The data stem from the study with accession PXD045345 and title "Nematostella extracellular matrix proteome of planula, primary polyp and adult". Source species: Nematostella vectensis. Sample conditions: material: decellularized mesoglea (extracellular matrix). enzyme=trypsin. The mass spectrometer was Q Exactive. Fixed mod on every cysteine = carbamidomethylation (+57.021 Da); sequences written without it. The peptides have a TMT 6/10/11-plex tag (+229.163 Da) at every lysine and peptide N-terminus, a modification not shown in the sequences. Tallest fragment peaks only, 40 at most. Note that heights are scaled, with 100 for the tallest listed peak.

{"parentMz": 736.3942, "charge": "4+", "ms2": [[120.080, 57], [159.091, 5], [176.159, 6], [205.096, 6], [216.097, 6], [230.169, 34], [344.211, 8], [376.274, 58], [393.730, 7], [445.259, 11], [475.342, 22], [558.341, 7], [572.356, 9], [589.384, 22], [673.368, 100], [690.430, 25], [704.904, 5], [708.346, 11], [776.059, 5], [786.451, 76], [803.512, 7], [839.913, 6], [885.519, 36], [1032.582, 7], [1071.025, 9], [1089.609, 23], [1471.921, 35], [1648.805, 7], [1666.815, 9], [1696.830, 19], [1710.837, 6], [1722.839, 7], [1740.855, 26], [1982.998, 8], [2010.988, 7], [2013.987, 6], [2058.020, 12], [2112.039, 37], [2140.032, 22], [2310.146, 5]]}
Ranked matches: no confident match